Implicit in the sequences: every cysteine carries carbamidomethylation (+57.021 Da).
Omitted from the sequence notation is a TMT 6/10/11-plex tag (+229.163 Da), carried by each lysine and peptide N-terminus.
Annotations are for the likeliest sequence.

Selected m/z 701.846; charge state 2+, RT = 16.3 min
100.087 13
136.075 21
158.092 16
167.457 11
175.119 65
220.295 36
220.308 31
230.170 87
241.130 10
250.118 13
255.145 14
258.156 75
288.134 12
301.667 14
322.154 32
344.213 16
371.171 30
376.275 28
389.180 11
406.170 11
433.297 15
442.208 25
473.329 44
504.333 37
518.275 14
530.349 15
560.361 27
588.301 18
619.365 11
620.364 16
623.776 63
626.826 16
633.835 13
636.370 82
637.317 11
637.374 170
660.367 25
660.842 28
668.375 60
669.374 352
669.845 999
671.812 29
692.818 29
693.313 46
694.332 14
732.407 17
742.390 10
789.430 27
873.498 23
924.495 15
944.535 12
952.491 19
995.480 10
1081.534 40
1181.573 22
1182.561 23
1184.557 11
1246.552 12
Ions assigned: 175.119 -> y1 +R, 322.154 -> y2 +M[Oxidation], 344.213 -> b1 +N, 518.275 -> b3 +SS, 732.407 -> b5 +TL, 789.430 -> b6 +G, 952.491 -> b7 +Y, 1081.534 -> b8 +E, 158.092 -> y1-17, 258.156 -> y2-64, 995.480 -> y9-64, 924.495 -> a7, 669.845 -> parent-64^2, 136.075 -> imm. Y, 230.170 -> tag ion
Peptide: NSSTLGYEM[Oxidation]R, very likely, 90%
Modifications: oxidation on M9 | Molecular formula: C55[13C]4H96N15[15N]O21S | Monoisotopic mass: 1401.6761 Da | Matched intensity: 49% | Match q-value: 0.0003 | Order taken from the database: T4-L5

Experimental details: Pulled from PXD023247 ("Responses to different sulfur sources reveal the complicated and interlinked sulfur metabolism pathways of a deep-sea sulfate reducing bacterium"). The analysed material came from Oceanidesulfovibrio marinus. Conditions of this sample: run type: fraction series; strain: CS1; material: cells. Peptides were generated by digestion with trypsin. The mass spectrometer used was Q Exactive Plus, with HCD as the fragmentation method.